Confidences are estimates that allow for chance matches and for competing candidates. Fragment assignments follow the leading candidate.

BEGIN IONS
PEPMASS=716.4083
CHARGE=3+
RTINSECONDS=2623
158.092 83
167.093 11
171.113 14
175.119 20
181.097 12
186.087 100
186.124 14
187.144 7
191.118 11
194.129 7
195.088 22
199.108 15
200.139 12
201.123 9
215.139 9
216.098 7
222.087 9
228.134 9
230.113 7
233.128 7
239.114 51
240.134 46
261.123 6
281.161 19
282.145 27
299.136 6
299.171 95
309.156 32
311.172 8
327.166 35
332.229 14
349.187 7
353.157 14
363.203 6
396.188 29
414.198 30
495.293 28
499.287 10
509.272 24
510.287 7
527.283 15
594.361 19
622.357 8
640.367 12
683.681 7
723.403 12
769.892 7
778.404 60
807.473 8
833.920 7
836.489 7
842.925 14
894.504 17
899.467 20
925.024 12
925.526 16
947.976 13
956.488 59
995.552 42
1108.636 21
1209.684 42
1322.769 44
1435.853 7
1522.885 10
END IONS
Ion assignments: 186.087: b2 | 299.171: b3 | 158.092: a2 | 1322.769: y12 | 995.552: y9 | 1209.684: y11 | 327.166: PTQ internal | 309.156: PTQ-H2O internal | 414.198: PTQS internal | 495.293: y4 | 282.145: b3-NH3 | 1108.636: y10 | 281.161: b3-H2O | 594.361: y5 | 894.504: y8 | 925.526: y17++ M+1 | 199.108: PT internal | 527.283: PTQSI internal | 332.229: y3 | 186.124: GK internal | 171.113: PT-CO internal | 925.024: y17++ | 181.097: PT-H2O internal | 640.367: PTQSIL internal | 1522.885: y14 | 215.139: LT internal | 201.123: SI internal | 807.473: y7 | 1435.853: y13 | 187.144: LT-CO internal | 216.098: QS internal | 230.113: TQ internal | 349.187: YGK internal
Potential peptides:
1. NAIPTQSILTITSNVVYGKK (confidence 99%)
Precursor error: +1.5 ppm
Explained intensity: 61%
Cleavages seen: 13 of 19
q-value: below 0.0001
From protein: Formate acetyltransferase (pflB, B6EH58)
Protein positions: 595-614
Protein's organism: Aliivibrio salmonicida
Precursor neutral mass: 2146.203 Da
Order taken from the database: N1-A2, P4-Q6, N14-V15, G18-K20

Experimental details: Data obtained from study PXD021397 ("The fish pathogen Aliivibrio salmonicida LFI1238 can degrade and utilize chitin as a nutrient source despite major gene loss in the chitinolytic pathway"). Organism(s): Aliivibrio salmonicida LFI1238. The sample: strain: LFI1238; medium: minimal medium with 1% beta-chitin as sole carbon source; time: mid-exponential phase. The peptides result from digestion with trypsin. The measurements used Q Exactive as the mass spectrometer and HCD for fragmentation.